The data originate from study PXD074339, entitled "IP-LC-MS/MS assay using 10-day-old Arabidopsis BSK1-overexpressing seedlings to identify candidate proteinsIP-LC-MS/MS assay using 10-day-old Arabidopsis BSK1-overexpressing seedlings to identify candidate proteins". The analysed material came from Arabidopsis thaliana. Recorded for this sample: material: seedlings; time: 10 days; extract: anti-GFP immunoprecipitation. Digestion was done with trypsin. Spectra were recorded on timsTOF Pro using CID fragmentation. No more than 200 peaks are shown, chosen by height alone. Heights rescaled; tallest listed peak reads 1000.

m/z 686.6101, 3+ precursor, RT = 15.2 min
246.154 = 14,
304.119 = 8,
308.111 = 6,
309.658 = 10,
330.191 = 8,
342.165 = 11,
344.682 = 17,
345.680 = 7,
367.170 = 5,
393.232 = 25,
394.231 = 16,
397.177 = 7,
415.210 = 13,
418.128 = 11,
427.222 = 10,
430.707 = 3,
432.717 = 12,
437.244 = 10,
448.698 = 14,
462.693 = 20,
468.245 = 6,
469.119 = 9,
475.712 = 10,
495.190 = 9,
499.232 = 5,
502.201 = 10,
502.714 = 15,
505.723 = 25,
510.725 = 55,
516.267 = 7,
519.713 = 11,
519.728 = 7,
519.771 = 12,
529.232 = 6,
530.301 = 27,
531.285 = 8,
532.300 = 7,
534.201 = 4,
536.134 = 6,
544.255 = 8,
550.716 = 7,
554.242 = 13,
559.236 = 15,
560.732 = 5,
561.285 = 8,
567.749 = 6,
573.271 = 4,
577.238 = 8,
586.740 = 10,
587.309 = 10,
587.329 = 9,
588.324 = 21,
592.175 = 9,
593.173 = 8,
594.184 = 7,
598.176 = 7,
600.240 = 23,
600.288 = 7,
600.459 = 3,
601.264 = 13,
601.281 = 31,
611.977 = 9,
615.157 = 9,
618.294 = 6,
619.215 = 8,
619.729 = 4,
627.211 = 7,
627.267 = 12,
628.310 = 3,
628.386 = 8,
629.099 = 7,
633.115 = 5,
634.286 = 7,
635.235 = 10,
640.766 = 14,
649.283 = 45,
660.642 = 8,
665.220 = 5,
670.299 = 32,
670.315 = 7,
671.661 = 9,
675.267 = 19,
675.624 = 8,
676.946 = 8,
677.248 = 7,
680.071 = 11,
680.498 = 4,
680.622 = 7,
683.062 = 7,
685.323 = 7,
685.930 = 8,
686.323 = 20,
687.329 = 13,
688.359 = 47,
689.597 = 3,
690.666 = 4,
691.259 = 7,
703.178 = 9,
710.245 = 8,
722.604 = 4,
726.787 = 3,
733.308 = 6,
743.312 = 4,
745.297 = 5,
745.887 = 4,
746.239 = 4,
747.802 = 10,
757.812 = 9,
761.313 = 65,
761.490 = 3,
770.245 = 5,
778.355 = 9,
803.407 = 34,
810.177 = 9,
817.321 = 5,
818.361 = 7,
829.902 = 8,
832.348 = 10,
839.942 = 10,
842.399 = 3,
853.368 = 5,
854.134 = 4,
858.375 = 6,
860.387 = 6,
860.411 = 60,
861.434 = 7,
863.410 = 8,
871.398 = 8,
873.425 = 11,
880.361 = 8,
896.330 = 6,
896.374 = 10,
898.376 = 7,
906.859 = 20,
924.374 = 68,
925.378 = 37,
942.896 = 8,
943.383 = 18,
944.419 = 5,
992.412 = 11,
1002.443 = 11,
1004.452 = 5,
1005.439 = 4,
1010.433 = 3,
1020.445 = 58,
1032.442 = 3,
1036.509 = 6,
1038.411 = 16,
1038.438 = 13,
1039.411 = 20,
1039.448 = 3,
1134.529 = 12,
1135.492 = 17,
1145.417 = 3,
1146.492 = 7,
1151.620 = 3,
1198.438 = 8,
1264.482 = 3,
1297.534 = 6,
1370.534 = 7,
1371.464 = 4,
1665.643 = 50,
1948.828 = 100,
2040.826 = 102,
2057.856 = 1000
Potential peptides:
1. (+57.02)-SRGGEGC(+57.02)YNC(+57.02)GDTGHFAR, probability 65%
2. something else, probability 35%
Marked peaks: {"246.154": "y2 +AR", "393.232": "y3 +F", "587.309": "y5 +GH", "688.359": "y6 +T", "344.682": "y6^2+", "860.411": "y8 +GD", "430.707": "y8^2+", "1020.445": "y9 +C(+57.02)", "510.725": "y9^2+", "567.749": "y10^2+ +N", "1297.534": "y11 +Y", "649.283": "y11^2+", "757.812": "y13^2+ +GC(+57.02)", "415.210": "b4", "544.255": "b5 +E", "601.264": "b6 +G", "761.313": "b7 +C(+57.02)", "924.374": "b8 +Y", "462.693": "b8^2+", "1038.411": "b9 +N", "519.713": "b9^2+", "1198.438": "b10 +C(+57.02)", "1665.643": "b15", "906.859": "b16^2+ +F", "842.399": "y8-H2O", "1002.443": "y9-H2O", "502.201": "y9-NH3^2+", "559.236": "y10-NH3^2+", "640.766": "y11-NH3^2+", "743.312": "b7-H2O", "619.729": "b11-NH3^2+", "677.248": "b12-NH3^2+", "330.191": "a3", "733.308": "a7", "896.374": "a8", "680.622": "parent-H2O^3+", "2057.856": "parent", "925.378": "b8 isotope", "1039.411": "b9 isotope"}